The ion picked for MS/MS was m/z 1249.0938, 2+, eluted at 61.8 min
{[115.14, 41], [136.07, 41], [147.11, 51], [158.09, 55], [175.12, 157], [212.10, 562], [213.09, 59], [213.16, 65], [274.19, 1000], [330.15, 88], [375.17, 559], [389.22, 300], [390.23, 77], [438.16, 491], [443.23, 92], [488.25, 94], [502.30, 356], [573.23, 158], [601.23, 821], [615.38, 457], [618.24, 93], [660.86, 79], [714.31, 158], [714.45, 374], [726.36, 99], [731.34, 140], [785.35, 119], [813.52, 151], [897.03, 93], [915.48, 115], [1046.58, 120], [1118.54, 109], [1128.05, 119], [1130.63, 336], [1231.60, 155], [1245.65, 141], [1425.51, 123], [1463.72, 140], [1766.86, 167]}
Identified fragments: 175.12 y1 | 274.19 y2 | 389.22 y3 | 502.30 y4 | 615.38 y5 | 714.45 y6 | 813.52 y7 | 1130.63 y10 | 1245.65 y11 | 1463.72 y13 | 1766.86 y16 | 618.24 b5 | 731.34 b6 | 158.09 y1-17 | 1118.54 y20-18^2+ | 438.16 b4-17 | 601.23 b5-17 | 714.31 b6-17 | 785.35 b7-17 | 212.10 int. PN | 213.09 int. DP | 375.17 int. PNY | 488.25 int. PNYL | 136.07 imm(Y)
Putative peptide: QDPNYLATMAM(+15.99)DGMEVVILDVR
Confidence in the match: very likely, 90%
Other candidates: QDPNYLATM(+15.99)AMDGMEVVILDVR [long shot, 5%]
Mods: oxidation on M11; Formula: C106H173N27O36S3; Calculated mass: 2496.1699 Da; Matched intensity: 82%; Bonds covered: 12 of 21; Taxon: Homo sapiens

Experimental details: The sample is from Homo sapiens. enzyme=trypsin. Frag. method: HCD.